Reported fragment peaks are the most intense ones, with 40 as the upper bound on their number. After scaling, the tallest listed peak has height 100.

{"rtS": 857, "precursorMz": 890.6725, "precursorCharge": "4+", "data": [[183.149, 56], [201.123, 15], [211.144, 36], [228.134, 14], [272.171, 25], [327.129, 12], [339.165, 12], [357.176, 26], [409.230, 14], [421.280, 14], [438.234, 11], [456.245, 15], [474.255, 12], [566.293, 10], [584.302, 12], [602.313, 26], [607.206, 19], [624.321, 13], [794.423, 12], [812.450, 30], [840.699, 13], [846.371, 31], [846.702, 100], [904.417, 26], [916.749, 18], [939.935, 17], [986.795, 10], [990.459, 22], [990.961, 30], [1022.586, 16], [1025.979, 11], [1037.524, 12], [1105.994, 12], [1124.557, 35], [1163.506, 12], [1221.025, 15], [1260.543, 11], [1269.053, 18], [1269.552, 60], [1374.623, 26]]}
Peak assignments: 272.171 y(2) +PR, 409.230 y(3) +H, 624.321 y(5) +TN, 794.423 y(7) +GI, 1037.524 y(9) +GW, 1124.557 y(10) +S, 904.417 y(16)(2+), 939.935 y(17)(2+) +A, 990.459 y(18)(2+) +T, 1025.979 y(19)(2+) +A, 1105.994 y(20)(2+) +C(cam), 1163.506 y(21)(2+) +D, 1221.025 y(22)(2+) +N(deam), 1269.552 y(23)(2+) +P, 846.702 y(23)(3+), 1374.623 y(25)(2+) +PL, 916.749 y(25)(3+), 986.795 y(27)(3+) +PL, 201.123 b(2) +VT, 474.255 b(5) +SSV, 602.313 b(6) +Q, 812.450 b(8) +PL, 1022.586 b(10) +PL, 1260.543 y(23)-18(2+), 357.176 b(4)-18, 456.245 b(5)-18, 584.302 b(6)-18, 183.149 internal PL-28, 211.144 internal PL, 228.134 internal VQ, 421.280 internal PLPL, 990.961 y(18)(2+) iso1
Leading candidate: VTSSVQPLPLPN(deam)DC(cam)ATAGTEC(cam)HVSGWGITNHPR, 99%
Modified residues: deamidation on N12, carbamidomethylation on C14 and carbamidomethylation on C21
Precursor error: -0.3 ppm
Bonds covered: 18 of 32
Protein match: Kallikrein-12 (KLK12, Q9UKR0)
Species: Homo sapiens
Order not shown by the fragments: V1-T2, S3-V5, P7-L8, P9-L10, G18-V23, G25-W26, G27-I28, T29-N30, P32-R33

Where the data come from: Organism of origin: Homo sapiens. Digestion protease: trypsin. Fragmentation type: HCD.